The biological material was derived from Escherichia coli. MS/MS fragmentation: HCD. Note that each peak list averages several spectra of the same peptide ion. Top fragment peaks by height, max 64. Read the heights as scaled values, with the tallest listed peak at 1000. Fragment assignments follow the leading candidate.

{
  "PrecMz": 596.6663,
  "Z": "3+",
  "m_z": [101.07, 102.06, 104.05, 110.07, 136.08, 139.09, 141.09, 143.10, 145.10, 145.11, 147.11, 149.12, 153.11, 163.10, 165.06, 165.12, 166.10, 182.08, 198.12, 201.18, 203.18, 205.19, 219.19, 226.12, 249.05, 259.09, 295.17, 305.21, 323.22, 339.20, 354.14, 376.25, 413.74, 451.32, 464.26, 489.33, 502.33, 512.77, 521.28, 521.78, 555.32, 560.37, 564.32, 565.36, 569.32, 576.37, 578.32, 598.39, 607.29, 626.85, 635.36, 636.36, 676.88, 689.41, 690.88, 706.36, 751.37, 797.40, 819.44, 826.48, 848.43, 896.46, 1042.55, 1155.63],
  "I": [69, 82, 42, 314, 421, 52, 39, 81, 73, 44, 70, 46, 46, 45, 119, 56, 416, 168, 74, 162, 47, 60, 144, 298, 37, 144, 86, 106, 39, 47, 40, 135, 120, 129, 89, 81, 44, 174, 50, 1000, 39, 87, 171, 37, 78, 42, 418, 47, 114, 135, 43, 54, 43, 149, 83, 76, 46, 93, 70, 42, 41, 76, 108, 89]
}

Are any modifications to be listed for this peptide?
Reportable modification: yes; an iTRAQ 8-plex tag on the N-terminus.

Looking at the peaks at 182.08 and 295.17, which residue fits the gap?
Observed difference: 113.09. Matching residue: leucine or isoleucine (L/I). Residue mass: 113.08.

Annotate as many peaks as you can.
y1 +Y (182.08) | y2 +L (295.17) | b1 +[iTRAQ8plex]-A (376.25) | b2 +I (489.33) | b3 +A (560.37) | b4 +E (689.41) | b5 +H (826.48) | b5++ (413.74) | b6++ +T (464.26) | b7 +D (1042.55) | b7++ (521.78) | b8 +L (1155.63) | b8++ (578.32) | b9++ +P (626.85) | b10++ +Q (690.88) | b7-H2O++ (512.77) | b8-H2O++ (569.32) | internal PQ-CO (198.12) | internal PQ (226.12) | internal LPQ (339.20) | internal HTD (354.14) | immonium Q (101.07) | immonium E (102.06) | immonium H (110.07) | immonium Y (136.08) | cleaved tag (305.21)

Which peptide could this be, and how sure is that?
[iTRAQ8plex]-AIAEHTDLPQILY (0.99)

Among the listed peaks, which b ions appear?
b1, b2, b3, b4, b5, b6, b7, b8, b9 and b10.